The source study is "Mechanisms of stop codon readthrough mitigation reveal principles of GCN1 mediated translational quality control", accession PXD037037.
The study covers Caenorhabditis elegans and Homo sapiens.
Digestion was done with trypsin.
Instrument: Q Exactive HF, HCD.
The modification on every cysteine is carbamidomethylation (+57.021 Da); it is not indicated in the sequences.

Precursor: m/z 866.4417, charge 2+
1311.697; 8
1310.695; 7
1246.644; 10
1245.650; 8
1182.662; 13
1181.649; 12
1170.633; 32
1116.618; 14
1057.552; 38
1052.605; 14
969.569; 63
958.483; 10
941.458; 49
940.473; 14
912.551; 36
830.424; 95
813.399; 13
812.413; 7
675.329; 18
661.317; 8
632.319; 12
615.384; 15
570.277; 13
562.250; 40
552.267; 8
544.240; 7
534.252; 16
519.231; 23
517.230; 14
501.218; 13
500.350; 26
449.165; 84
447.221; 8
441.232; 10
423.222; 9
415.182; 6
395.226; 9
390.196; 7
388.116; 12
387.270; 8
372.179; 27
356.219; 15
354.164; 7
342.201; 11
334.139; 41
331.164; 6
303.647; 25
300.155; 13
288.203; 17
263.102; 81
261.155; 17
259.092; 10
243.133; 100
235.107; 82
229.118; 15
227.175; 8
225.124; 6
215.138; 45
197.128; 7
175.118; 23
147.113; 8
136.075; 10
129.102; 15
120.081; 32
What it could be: {"DFADILVQPTLEENK": "99%"}
PTMs: none | Elemental formula: C77H122N18O27 | Monoisotopic mass: 1730.8727 Da | Error: -2.2 ppm | Protein match: Midasin (MDN1, Q9NU22) | Protein positions: 3584-3598 | Residues the ladder does not order: D1-F2, P9-T10, L11-E12
Labelled peaks:
ion	m/z
imm F	120.081
y1-H2O	129.102
y1	147.113
internal TL-H2O	197.128
internal TL	215.138
internal IL	227.175
internal DI	229.118
a2	235.107
internal EE	259.092
y2	261.155
b2	263.102
internal ADI	300.155
b3	334.139
internal DIL	342.201
y3	390.196
internal PTLE	441.232
internal FADI	447.221
b4	449.165
a5	534.252
b5-H2O	544.240
b5	562.250
internal PTLEE	570.277
y5	632.319
b6	675.329
y7-H2O	812.413
y7-NH3	813.399
y7	830.424
y8-H2O	940.473
y8-NH3	941.458
y8	958.483
y9	1057.552
y10	1170.633
Another precursor seems to contribute: IELEEM(ox)GPSLDLVLR, 2+, precursor 865.45. Ions: y1 175.118, b2 243.133, y2 288.203, b3 356.219, y3 387.270, y4 500.350, y5 615.384, y8 912.551, y9 969.569, y11 1245.650